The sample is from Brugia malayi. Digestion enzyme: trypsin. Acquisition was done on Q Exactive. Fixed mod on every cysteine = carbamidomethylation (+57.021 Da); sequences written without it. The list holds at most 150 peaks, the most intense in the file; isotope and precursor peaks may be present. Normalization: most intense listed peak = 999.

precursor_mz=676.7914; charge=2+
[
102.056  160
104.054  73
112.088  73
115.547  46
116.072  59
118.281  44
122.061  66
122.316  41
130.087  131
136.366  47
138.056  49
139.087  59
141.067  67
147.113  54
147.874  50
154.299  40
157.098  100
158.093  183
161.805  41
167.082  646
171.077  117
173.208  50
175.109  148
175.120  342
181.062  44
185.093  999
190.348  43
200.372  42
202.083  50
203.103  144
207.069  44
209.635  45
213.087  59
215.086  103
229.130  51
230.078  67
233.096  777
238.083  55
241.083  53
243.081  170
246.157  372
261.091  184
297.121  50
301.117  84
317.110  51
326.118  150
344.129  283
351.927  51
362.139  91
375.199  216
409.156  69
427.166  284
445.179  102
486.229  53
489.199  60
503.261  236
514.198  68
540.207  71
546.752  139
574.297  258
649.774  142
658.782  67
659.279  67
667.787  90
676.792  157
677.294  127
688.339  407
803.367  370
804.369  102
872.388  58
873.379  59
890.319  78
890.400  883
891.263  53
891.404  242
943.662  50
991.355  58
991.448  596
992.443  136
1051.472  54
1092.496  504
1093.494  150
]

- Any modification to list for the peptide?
  Nope.

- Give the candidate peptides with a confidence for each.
  EMTTSDNAQEAR
Estimated confidence: confident, 99%

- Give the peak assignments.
  102.06 → a1
104.05 → immonium M
112.09 → immonium R-NH3
158.09 → y1-NH3
175.11 → int(TT-CO)
175.12 → y1
185.09 → int(TT-H2O)
202.08 → int(DN-CO)
203.10 → int(TT)
229.13 → y2-NH3
230.08 → int(DN)
233.10 → a2
243.08 → b2-H2O
246.16 → y2
261.09 → b2
301.12 → int(DNA)
317.11 → int(SDN)
344.13 → b3-H2O
362.14 → b3
375.20 → y3
445.18 → b4-H2O
486.23 → y4-NH3
503.26 → y4
546.75 → y10(2+)
574.30 → y5
667.79 → parent-H2O(2+)
676.79 → parent(2+)
677.29 → parent(2+) 13C
688.34 → y6
803.37 → y7
804.37 → y7 13C
872.39 → y8-H2O
873.38 → y8-NH3
890.40 → y8
891.40 → y8 13C
991.45 → y9
992.44 → y9 13C
1092.50 → y10
1093.49 → y10 13C

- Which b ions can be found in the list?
  b2 and b3.

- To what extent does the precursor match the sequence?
  Theoretical m/z 676.7910; mass error +0.6 ppm.

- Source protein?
  Dihydrolipoamide acetyltransferase component of pyruvate dehydrogenase complex (bma-dbt-1, A0A158Q1K0), residues 118 to 129.

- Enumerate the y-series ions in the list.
  y1, y2, y3, y4, y5, y6, y7, y8, y9 and y10.